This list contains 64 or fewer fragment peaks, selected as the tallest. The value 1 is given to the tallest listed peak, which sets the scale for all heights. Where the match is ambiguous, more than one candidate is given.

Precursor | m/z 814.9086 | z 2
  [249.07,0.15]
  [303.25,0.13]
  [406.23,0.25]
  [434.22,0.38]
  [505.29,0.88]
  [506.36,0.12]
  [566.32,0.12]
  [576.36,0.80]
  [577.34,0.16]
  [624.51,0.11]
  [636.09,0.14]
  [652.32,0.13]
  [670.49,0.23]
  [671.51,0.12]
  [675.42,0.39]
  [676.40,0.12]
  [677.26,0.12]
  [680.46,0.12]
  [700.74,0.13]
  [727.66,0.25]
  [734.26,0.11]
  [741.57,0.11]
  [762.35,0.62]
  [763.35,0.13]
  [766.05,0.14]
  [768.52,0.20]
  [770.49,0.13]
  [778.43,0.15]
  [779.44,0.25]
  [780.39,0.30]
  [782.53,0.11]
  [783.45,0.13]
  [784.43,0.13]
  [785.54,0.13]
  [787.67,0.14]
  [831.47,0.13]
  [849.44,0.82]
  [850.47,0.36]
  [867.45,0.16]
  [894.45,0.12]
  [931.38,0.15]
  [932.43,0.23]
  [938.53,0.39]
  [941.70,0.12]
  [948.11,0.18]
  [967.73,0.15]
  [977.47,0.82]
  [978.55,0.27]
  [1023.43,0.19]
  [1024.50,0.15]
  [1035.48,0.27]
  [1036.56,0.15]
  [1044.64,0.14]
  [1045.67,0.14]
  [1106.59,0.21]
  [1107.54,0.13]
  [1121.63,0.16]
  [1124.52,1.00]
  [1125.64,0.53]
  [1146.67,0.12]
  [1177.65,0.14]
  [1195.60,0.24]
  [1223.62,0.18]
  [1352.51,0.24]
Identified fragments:
y2: 303.25
y3: 434.22
y5: 576.36
y6: 675.42
y7: 762.35
y8: 849.44
y9: 977.47
y10: 1124.52
y11: 1223.62
b3: 406.23
b5: 652.32
b6: 780.39
b7: 867.45
b11: 1195.60
b9-H2O: 1035.48
b11-H2O: 1177.65
a2: 249.07
y4 or b4: 505.29
b10-H2O or y10-H2O: 1106.59
y5 iso1: 577.34
y6 iso1: 676.40
y8 iso1: 850.47
y9 iso1: 978.55
b9-H2O iso1: 1036.56
y10 iso1: 1125.64
Peptide matches:
- YIEVFQSSVAAMQR	almost certain, 99%
Mods: none
Calculated monoisotopic mass: 1627.8028 Da
Matched intensity: 61%
Backbone bonds with an ion: 9 of 13
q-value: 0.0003
Protein: Heterogeneous nuclear ribonucleoprotein H/F (TCDM_07178, V5BF44)
Position in protein: 384-397
Species: Trypanosoma cruzi
Measured neutral mass: 1627.803 Da

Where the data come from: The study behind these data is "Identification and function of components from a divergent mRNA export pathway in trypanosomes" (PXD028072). Source species: Trypanosoma cruzi Dm28c. Digestion was done with trypsin. The mass spectrometer was LTQ Orbitrap XL ETD. Expect fragment mass errors of up to 0.5 m/z.